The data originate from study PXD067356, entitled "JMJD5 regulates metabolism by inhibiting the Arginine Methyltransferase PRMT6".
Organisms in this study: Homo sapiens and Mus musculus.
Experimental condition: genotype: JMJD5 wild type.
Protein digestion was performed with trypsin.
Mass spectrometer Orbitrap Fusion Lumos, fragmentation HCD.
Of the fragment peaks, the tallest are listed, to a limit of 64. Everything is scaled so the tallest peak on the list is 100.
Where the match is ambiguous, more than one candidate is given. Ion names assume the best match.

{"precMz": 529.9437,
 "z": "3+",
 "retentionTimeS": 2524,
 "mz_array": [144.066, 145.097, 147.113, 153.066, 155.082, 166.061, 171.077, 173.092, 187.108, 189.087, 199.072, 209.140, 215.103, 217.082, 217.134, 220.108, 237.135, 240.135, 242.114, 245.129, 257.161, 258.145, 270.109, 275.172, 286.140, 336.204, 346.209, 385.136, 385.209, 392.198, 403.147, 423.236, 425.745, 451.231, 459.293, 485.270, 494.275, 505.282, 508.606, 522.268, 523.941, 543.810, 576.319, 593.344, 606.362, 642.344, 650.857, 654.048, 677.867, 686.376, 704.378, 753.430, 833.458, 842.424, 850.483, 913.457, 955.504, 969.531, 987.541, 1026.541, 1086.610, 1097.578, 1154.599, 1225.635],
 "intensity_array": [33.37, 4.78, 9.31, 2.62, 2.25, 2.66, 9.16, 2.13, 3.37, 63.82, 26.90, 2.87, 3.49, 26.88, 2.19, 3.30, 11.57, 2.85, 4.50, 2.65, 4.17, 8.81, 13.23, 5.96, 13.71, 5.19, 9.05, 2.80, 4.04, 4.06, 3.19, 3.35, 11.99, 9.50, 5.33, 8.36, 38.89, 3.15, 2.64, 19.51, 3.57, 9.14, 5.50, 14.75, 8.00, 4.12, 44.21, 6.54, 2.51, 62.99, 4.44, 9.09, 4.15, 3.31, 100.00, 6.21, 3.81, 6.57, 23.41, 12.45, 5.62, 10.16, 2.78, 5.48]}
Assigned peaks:
* 147.11 = y1
* 275.17 = y2
* 346.21 = y3
* 459.29 = y4
* 606.36 = y5
* 753.43 = y6
* 850.48 = y7
* 425.75 = y7 2+
* 987.54 = y8
* 494.28 = y8 2+
* 1086.61 = y9
* 543.81 = y9 2+
* 593.34 = y10 2+
* 650.86 = y11 2+
* 686.38 = y12 2+
* 217.08 = b2
* 403.15 = b4
* 257.16 = y2-H2O
* 258.15 = y2-NH3
* 833.46 = y7-NH3
* 642.34 = y11-NH3 2+
* 677.87 = y12-NH3 2+
* 199.07 = b2-H2O
* 270.11 = b3-H2O
* 385.14 = b4-H2O
* 189.09 = a2
* 523.94 = precursor-H2O 3+
* 145.10 = internal TA-CO
* 155.08 = internal TA-H2O
* 173.09 = internal TA
* 187.11 = internal DV-CO
* 209.14 = internal VH-CO
* 215.10 = internal DV
* 217.13 = internal PF-CO
* 237.14 = internal VH
* 245.13 = internal PF
* 286.14 = internal ADV
* 336.20 = internal VVH
* 385.21 = internal ADVV
* 392.20 = internal PFF
* 451.23 = internal DVVH
* 505.28 = internal PFFL
* 576.32 = internal PFFLA
* 704.38 = internal PFFLAQ
Plausible peptides:
* DTADVVHPFFLAQK: confident
Mods: none; Molecular formula: C74H110N18O21; Error: -0.0 ppm; Matched intensity: 80%; Bond coverage: 12 of 13; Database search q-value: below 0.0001; Residues whose order the peaks leave open: D1-T2